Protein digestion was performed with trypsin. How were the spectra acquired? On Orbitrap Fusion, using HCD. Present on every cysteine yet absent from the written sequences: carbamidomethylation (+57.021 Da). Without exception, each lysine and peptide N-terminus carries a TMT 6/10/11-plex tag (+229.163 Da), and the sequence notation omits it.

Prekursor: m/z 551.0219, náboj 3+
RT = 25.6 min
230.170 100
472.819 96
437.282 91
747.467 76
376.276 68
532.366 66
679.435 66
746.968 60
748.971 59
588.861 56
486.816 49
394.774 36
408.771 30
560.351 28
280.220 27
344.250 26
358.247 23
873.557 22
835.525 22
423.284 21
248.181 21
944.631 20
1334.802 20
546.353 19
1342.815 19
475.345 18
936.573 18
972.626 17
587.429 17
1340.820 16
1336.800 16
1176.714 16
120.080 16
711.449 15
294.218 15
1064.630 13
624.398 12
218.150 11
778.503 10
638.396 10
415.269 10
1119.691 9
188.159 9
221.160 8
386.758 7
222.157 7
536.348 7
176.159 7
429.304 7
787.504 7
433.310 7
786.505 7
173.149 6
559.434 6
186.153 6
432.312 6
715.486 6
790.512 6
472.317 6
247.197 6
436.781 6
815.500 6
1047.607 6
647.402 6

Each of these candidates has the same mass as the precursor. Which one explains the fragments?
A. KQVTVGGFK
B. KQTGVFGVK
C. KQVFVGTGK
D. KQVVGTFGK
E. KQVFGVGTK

KQTGVFGVK, candidate B. Tally of matched b and y ions: 9 for A, 22 for B, 8 for C, 9 for D and 8 for E.

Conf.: 99%
What each peak is: tag ion 230.170, b(4) 2+ 437.282, y(1) 376.276, y(3) 532.366, y(4) 679.435, b(7) 2+ 588.861, b(5) 2+ 486.816, b(3) 2+ 408.771, b(6) 2+ 560.351, b(2) 2+ 358.247, b(4) 873.557, y(6) 835.525, a(5) 944.631, y(2) 475.345, y(7) 936.573, b(5) 972.626, b(1) 587.429, b(7) 1176.714, imm. F 120.080, b(1) 2+ 294.218, y(8) 1064.630, y(5) 778.503, b(8) 2+ 638.396, b(6) 1119.691, a(1) 559.434, b(2) 715.486, y(8)-NH3 1047.607